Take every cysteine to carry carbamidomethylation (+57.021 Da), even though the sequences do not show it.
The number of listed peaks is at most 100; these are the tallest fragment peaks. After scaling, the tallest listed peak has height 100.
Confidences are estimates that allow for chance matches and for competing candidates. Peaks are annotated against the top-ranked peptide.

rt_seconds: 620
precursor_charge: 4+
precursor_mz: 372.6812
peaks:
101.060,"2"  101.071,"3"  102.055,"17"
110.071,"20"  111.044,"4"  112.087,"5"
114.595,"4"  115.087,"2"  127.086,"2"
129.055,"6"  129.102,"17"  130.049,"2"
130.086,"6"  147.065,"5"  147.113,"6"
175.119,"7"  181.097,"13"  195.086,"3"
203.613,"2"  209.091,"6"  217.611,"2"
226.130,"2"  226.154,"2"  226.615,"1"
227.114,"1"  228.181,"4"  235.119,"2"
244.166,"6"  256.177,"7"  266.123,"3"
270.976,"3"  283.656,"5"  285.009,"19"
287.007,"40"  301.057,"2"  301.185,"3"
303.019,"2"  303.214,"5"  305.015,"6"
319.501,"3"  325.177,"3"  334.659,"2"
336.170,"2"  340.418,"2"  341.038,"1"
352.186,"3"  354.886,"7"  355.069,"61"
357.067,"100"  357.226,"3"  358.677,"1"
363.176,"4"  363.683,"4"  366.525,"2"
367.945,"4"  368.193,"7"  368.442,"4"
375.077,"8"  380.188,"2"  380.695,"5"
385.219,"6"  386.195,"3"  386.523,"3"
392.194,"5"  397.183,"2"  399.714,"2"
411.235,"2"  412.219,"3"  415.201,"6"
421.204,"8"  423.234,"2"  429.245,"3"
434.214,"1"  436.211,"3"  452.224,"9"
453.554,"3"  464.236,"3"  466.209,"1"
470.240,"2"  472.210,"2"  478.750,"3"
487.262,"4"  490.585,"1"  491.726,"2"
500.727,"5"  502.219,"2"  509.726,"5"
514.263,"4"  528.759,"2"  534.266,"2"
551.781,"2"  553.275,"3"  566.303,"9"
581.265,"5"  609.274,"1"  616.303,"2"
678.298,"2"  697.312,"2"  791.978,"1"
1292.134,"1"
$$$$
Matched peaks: imm H = 110.071, y1-H2O = 129.102, a1 = 102.055, b4-H2O = 452.224, y5 = 566.303, y11+++ = 421.204, y1-NH3 = 130.086, y1 = 147.113, b2-H2O = 209.091, y2 = 244.166, y10+++ = 392.194, imm R-NH3 = 112.087, y5++ = 283.656, y9-H2O++ = 500.727, y7++ = 380.695, b5-H2O = 581.265, imm Q = 101.071, y6++ = 352.186, y4 = 429.245, y3 = 301.185, y4-NH3 = 412.219, y8-H2O++ = 436.211, y12+++ = 453.554, y12++++ = 340.418, b4 = 470.240, y4-H2O = 411.235, y2-H2O = 226.154, int REEG = 472.210, b4-H2O++ = 226.615
Likeliest peptide: EPSREEGHHQGPK
Confidence in the match: 99%
Formula: C61H94N22O22 | Calculated mass: 1486.6913 Da | Error: +2.9 ppm | Explained intensity: 28% | Backbone bonds with an ion: 11 of 12

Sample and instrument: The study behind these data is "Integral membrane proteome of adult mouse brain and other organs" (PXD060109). The sample originates from Mus musculus. The digesting enzyme was trypsin.